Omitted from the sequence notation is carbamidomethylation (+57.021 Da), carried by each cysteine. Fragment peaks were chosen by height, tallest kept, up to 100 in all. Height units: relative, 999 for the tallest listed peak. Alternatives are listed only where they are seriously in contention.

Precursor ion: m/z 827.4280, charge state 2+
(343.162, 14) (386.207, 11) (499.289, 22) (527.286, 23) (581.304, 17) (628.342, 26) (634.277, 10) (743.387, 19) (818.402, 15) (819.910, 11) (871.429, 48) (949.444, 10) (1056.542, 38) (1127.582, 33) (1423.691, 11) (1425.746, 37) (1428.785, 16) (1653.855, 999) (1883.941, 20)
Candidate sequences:
1. IDNALAGKENPIENR	good
Modifications: none | Elemental formula: C69H116N22O25 | Theoretical neutral mass: 1652.8482 Da | Mass error: -4.1 ppm | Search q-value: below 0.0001 | From protein: Ribosome-binding factor A (rbfA, A5FL10) | Observed mass: 1652.841 Da | Residues the ladder does not order: I1-D2, A4-L5, G7-K8, E9-N10, P11-R15
Ion assignments: 343.162 b3 | 499.289 a5 | 527.286 b5 | 628.342 y5 | 871.429 y7 | 1056.542 y9 | 1127.582 y10 | 1425.746 y13 | 1653.855 precursor

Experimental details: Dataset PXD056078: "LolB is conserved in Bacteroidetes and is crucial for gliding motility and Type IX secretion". The sample was obtained from Flavobacterium johnsoniae. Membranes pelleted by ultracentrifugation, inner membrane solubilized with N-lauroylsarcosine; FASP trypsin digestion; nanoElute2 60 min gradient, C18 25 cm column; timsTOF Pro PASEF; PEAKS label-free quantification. The digestion used trypsin. Spectra from timsTOF Pro.